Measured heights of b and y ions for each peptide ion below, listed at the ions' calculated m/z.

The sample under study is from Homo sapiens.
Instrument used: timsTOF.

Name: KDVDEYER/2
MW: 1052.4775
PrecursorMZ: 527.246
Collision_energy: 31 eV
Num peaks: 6
343.198 419 b3
467.225 293 y3
596.267 999 y4
711.294 409 y5
810.363 298 y6
925.390 212 y7

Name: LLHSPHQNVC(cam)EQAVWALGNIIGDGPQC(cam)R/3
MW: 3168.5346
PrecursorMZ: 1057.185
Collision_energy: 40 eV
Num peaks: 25
617.282 715 y5
685.378 877 b6
685.846 755 y13^2
722.344 544 b12^2
732.309 999 y6
757.862 528 b13^2
789.331 674 y7
807.396 479 b14^2
900.436 585 b15^2
902.415 812 y8
935.954 779 b16^2
992.489 869 y18^2
1021.007 585 b18^2
1078.029 641 b19^2
1129.542 179 y10
1134.571 804 b20^2
1186.563 471 y11
1186.579 276 b10
1191.113 333 b21^2
1277.137 512 b23^2
1299.647 398 y12
1305.648 512 b24^2
1370.685 211 y13
1498.219 625 b27^2
1514.717 171 b13

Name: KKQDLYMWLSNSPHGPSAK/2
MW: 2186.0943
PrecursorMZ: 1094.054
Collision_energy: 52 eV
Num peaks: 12
402.235 453 y4
459.256 315 y5
500.283 161 b4
613.367 546 b5
693.368 584 y7
776.430 300 b6
907.471 446 b7
981.475 323 y10
1093.550 192 b8
1094.559 999 y11
1206.634 346 b9
1411.679 630 y13

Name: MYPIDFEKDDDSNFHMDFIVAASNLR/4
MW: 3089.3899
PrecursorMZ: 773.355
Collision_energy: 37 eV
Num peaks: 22
288.203 128 y2
295.111 333 b2
392.164 337 b3
402.246 488 y3
489.278 484 y4
560.315 407 y5
570.258 314 b9^2
631.352 999 y6
687.353 325 y12^2
730.421 569 y7
767.343 213 b6
843.505 116 y8
859.356 120 b14^2
861.425 298 y15^2
896.386 310 b7
990.573 283 y9
1033.965 321 y18^2
1050.919 302 b17^2
1105.600 77 y10
1124.453 252 b18^2
1162.534 260 y20^2
1236.641 39 y11

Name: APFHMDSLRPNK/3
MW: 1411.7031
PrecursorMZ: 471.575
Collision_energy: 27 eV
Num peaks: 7
514.310 270 y4
549.280 679 y9^2
584.265 500 b5
622.814 999 y10^2
671.340 569 y11^2
714.426 200 y6
960.493 629 y8

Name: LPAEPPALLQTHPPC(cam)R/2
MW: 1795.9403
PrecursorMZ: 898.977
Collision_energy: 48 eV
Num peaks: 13
411.224 999 b4
508.277 483 b5
529.255 573 y4
666.314 618 y5
676.366 460 b7
767.362 898 y6
895.420 685 y7
1008.504 920 y8
1121.588 258 y9
1192.625 909 y10
1268.700 101 b12
1289.678 539 y11
1386.731 427 y12

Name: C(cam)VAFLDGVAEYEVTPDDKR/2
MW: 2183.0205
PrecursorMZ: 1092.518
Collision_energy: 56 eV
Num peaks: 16
303.214 534 y2
331.143 999 b3
478.212 89 b4
591.296 485 b5
630.321 633 y5
706.323 504 b6
731.368 564 y6
763.344 406 b7
830.437 682 y7
862.413 682 b8
933.450 148 b9
959.479 870 y8
1062.492 267 b10
1122.543 732 y9
1251.585 999 y10
1478.712 732 y13

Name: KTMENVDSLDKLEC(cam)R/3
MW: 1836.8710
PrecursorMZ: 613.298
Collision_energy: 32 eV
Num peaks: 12
353.189 999 y5^2
464.192 978 y3
577.276 789 y4
705.371 883 y5
739.351 967 y12^2
804.871 778 y13^2
818.371 704 b7
820.398 725 y6
933.482 715 y7
1020.514 463 y8
1133.514 147 b10
1135.541 494 y9